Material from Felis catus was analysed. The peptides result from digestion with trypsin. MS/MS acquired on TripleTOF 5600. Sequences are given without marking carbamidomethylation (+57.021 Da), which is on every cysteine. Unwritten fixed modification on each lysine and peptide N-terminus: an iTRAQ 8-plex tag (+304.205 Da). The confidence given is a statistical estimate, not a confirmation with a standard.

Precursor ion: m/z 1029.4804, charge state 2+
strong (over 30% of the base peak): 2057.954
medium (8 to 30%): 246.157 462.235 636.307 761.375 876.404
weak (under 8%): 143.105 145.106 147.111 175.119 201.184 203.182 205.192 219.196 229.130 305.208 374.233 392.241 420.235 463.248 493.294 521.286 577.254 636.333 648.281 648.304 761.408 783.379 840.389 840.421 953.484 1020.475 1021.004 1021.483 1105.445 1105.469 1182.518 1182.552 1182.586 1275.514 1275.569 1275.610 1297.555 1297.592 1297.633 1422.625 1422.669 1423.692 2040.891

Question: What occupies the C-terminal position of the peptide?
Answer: R, that is, arginine.

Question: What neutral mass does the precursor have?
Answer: It comes to 2056.946 Da, via (m/z − 1.00728) × 2.

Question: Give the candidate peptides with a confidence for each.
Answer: SEDFGLNDDLADTDAR 99%

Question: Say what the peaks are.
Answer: 2057.954 p; 246.157 y2; 636.307 b3; 761.375 y7; 462.235 y4; 876.404 y8; 521.286 b2; 392.241 b1; 175.119 y1; 1182.552 b8; 1297.592 b9; 1275.569 y12; 783.379 b4; 1422.669 y13; 953.484 b6; 577.254 y5; 1105.469 y10; 648.304 y6; 840.389 b5; 1020.475 p-H2O 2+; 229.130 y2-NH3; 493.294 a2

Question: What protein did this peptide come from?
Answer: Annexin (ANXA1, A0ABI7YAP7), residues 208 to 223 (not unique: other genes encoding it, 1).